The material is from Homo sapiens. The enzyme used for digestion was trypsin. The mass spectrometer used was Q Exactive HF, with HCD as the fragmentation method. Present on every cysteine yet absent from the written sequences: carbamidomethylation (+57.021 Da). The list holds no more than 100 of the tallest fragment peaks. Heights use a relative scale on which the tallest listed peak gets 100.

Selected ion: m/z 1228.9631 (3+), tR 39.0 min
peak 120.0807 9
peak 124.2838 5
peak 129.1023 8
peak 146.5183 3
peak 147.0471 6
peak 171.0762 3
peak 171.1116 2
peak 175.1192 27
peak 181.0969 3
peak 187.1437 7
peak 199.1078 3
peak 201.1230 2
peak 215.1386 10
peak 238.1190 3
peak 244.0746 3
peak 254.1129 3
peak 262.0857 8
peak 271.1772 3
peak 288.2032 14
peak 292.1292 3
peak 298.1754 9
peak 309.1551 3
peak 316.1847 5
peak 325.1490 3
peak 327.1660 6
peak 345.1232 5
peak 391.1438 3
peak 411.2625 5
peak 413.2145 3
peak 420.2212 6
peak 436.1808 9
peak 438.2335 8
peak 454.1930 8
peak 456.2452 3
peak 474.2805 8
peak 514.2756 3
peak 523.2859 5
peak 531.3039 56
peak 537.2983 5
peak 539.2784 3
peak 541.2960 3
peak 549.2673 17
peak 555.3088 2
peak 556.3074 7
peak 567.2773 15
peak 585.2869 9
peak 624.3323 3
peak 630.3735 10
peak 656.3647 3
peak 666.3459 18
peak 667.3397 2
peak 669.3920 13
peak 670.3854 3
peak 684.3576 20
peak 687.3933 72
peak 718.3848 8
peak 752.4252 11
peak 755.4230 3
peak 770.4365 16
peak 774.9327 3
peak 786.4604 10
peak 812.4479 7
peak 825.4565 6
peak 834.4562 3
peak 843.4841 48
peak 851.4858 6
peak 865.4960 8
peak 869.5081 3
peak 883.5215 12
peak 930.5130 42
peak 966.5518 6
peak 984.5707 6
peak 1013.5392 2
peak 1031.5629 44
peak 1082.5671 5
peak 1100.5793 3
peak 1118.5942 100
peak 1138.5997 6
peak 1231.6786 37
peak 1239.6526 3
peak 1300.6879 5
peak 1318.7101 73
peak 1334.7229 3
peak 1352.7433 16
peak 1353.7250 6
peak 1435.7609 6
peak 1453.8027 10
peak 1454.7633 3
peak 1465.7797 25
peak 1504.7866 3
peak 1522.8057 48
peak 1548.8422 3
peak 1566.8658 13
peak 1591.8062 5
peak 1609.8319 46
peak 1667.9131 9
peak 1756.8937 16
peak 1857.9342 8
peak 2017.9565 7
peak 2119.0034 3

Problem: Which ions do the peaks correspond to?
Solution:
immonium F	120.0807
int PT-CO	171.1116
y1+	175.1192
int PT-H2O	181.0969
int TL-CO	187.1437
int PT	199.1078
int SL	201.1230
int TL	215.1386
int TC-H2O	244.0746
int TC	262.0857
y2-NH3+	271.1772
y2+	288.2032
int FSG	292.1292
int TLT-H2O	298.1754
int PTQ-H2O	309.1551
int TLT	316.1847
int PTQ	327.1660
int PTLV	411.2625
b5-H2O+	454.1930
y3+	474.2805
y4-NH3+	514.2756
y4+	531.3039
int PTQTL	541.2960
b6-H2O+	567.2773
b6+	585.2869
y5+	630.3735
a7+	656.3647
b7-H2O+	666.3459
b7+	684.3576
y6+	687.3933
b14-H2O++	718.3848
b15-H2O++	774.9327
y7+	786.4604
b8+	812.4479
b16-H2O++	825.4565
b16++	834.4562
y8+	843.4841
y9+	930.5130
y10-H2O+	1013.5392
y10+	1031.5629
y11-H2O+	1100.5793
y11+	1118.5942
b11+	1138.5997
y12+	1231.6786
b12+	1239.6526
y13-H2O+	1300.6879
y13+	1318.7101
b13-H2O+	1334.7229
b13+	1352.7433
b14-H2O+	1435.7609
b14+	1453.8027
y14+	1465.7797
y15-H2O+	1504.7866
y15+	1522.8057
b15-H2O+	1548.8422
b15+	1566.8658
y16-H2O+	1591.8062
y16+	1609.8319
b16+	1667.9131
y17+	1756.8937
y18+	1857.9342
y19+	2017.9565
y20+	2119.0034

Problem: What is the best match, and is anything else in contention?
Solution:
1) ESGPTLVKPTQTLTLTCTFSGFSLSTSGVGVGWIR [0.90]

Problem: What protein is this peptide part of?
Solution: Immunoglobulin heavy variable 2-5 (IGHV2-5, P01817), residues 25 to 59.

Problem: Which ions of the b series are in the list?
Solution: b6, b7, b8, b11, b12, b13, b14, b15 and b16.